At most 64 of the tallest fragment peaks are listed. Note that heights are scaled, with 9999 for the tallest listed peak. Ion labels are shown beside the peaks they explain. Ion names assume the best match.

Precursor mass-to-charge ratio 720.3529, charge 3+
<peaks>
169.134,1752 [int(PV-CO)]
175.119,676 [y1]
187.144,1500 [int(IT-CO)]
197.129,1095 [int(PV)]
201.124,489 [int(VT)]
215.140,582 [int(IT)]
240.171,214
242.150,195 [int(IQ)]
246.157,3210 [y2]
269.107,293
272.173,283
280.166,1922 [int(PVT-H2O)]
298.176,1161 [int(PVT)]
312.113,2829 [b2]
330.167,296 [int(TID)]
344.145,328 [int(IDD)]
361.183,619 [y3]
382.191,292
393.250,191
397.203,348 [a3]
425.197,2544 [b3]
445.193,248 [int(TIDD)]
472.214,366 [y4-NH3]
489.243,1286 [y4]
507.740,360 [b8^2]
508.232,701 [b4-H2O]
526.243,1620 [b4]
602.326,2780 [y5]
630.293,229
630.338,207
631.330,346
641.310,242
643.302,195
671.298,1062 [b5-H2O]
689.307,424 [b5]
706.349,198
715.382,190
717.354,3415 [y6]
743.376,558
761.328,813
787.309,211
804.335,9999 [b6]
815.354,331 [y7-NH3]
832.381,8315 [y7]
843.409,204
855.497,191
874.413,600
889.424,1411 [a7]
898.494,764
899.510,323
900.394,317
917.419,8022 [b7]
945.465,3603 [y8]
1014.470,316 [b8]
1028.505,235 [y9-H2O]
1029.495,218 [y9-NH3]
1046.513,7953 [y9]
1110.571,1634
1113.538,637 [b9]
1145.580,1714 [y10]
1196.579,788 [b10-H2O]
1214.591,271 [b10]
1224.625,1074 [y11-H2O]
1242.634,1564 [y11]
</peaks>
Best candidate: [Carbamyl]-MHITYDLPVTIDDIQDAR 85%; else other 15%
Modifications: carbamylation on the N-terminus; Elemental formula: C93H147N25O32S; Monoisotopic mass: 2158.0365 Da; Precursor error: +0.2 ppm; Protein's organism: Enterobacter cloacae

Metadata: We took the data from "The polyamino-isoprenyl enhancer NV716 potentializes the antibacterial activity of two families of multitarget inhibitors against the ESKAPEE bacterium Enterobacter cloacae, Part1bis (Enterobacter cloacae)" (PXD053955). The sample under study is from Enterobacter cloacae. Experimental condition: strain: ATCC 23355; material: cell lysate; extract: streptavidin enrichment of click-labelled proteins. The proteins were cleaved with trypsin. Instrument: Q Exactive Plus. Peaks come from MaxQuant's processed lists, in which most multiply charged fragments are given as 1+.